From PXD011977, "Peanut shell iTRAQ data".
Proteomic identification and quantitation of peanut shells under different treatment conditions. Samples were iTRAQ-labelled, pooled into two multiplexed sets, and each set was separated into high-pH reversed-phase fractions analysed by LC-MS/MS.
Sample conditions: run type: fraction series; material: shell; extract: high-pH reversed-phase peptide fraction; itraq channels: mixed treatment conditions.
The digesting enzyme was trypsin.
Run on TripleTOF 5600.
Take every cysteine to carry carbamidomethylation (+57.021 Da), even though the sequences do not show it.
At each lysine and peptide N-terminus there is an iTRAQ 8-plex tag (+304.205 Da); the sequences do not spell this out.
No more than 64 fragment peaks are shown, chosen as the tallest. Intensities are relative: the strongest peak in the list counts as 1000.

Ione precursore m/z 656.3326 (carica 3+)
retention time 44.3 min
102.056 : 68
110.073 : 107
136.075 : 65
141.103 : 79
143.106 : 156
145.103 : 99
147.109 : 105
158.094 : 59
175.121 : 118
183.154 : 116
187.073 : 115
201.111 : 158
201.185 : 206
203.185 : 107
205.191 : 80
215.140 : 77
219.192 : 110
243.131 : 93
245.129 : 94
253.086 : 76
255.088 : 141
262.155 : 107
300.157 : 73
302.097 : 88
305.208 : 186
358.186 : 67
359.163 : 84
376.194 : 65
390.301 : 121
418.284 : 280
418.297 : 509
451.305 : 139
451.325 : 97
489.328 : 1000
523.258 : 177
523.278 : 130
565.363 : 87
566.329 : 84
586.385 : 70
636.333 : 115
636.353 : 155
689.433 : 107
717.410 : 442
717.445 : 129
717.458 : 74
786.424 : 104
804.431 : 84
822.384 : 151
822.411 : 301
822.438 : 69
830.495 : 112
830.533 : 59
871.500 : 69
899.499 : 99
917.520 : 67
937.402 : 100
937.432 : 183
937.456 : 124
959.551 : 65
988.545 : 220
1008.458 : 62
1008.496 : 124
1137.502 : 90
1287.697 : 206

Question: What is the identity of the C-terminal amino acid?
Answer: R, arginine.

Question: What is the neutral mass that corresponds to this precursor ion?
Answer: Take the m/z, subtract 1.00728, multiply what remains by 3, and you get 1965.976 Da.

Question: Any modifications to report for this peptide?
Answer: None.

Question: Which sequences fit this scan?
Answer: IAPMLEADGELFNSR
Match probability: 0.99

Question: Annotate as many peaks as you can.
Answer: 102.056 (imm E), 158.094 (y1-NH3), 175.121 (y1), 245.129 (y2-NH3), 262.155 (y2), 300.157 (internal GEL), 302.097 (internal DGE), 358.186 (y3-H2O), 359.163 (y3-NH3), 376.194 (y3), 390.301 (a1), 418.297 (b1), 489.328 (b2), 523.258 (y4), 586.385 (b3), 636.353 (y5), 822.411 (y7), 830.495 (b5), 937.432 (y8), 959.551 (b6), 1008.458 (y9), 1137.502 (y10)

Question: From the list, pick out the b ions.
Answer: b1, b2, b3, b5 and b6.

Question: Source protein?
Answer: 5'-nucleotidase domain-containing protein (Ahy_A01g000554, A0A445EKR7), residues 550 to 564.

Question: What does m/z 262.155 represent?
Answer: You are looking at y2 at m/z 262.155, which corresponds to the last 2 residues (SR), charge 1+.

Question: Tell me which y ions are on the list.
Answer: y1, y2, y3, y4, y5, y7, y8, y9 and y10.